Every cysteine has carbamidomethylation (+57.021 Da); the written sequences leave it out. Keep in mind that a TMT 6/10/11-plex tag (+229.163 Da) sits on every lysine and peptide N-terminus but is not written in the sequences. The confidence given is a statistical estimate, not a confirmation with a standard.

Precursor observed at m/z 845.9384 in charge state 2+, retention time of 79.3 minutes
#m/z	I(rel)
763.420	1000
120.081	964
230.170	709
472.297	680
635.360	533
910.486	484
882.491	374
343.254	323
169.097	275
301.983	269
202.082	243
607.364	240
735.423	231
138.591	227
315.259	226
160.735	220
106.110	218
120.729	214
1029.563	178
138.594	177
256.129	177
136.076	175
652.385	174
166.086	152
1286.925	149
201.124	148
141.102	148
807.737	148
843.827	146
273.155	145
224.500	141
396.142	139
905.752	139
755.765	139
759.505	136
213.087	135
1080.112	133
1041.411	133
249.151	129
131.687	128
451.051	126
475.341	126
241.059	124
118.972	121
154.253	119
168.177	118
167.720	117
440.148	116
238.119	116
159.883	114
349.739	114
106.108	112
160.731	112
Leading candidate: LEYQFFPASGGVF
Confidence in the match: near certain
PTMs: only the fixed ones
Chemical formula: C80[13C]4H116N15[15N]O21
Bonds covered: 6 of 12
Observed mass: 1689.862 Da
Annotation:
- F immonium, 120.081
- Y immonium, 136.076
- y1, 166.086
- int SGG, 202.082
- whole tag, 230.170
- int PAS-H2O, 238.119
- int PAS, 256.129
- a1, 315.259
- b1, 343.254
- b2, 472.297
- a3, 607.364
- b3, 635.360
- a4, 735.423
- b4, 763.420
- a5, 882.491
- b5, 910.486

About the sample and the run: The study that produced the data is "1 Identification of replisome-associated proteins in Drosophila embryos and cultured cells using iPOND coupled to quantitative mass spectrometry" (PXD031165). Sample species: Drosophila melanogaster. iPOND (isolation of proteins on nascent DNA) coupled to TMT quantitative proteomics was used to identify replication fork-associated proteins in post-MZT Drosophila embryos and cultured S2 cells. EdU pulse-labelled samples were compared with thymidine chase controls across biological replicates multiplexed in one TMT experiment per system. The sample: material: whole embryos; time: 3-5 h after egg laying (post-MZT); extract: iPOND streptavidin pull-down of EdU-labelled nascent chromatin; multiplexed conditions: EdU pulse and thymidine chase replicates. Protein digestion was performed with trypsin. The experiment used HCD for fragmentation.